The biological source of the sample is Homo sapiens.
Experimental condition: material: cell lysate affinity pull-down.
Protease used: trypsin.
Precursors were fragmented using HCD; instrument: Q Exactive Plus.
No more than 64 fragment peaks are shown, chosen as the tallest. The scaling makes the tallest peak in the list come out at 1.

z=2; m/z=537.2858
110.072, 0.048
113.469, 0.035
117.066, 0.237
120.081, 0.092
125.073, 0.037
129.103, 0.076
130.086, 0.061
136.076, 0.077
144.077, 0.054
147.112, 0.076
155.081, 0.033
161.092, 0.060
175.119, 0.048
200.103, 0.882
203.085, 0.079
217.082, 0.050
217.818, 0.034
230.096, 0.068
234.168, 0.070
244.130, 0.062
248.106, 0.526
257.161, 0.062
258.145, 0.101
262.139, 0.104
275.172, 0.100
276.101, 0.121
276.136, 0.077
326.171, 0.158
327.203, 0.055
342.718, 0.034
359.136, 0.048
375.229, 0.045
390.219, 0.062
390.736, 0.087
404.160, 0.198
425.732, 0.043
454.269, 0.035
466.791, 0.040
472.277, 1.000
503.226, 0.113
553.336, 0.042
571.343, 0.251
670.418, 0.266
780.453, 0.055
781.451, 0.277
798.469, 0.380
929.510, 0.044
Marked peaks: 147.112: y1 +K; 262.139: y2 +D; 472.277: y4 +PL; 571.343: y5 +V; 670.418: y6 +V; 798.469: y7 +Q; 929.510: y8 +M; 276.101: b2 +(+57.02)-SM; 404.160: b3 +Q; 503.226: b4 +V; 129.103: y1-18; 130.086: y1-17; 244.130: y2-18; 454.269: y4-18; 553.336: y5-18; 780.453: y7-18; 781.451: y7-17; 390.736: y7-18^2; 117.066: a1; 248.106: a2; 326.171: internal PLD; 327.203: internal QVV
What it could be:
1. (+57.02)-SMQVVPLDK | moderate
2. SM(+57.02)QVVPLDK | very low
Too few site-determining ions to place the modification firmly.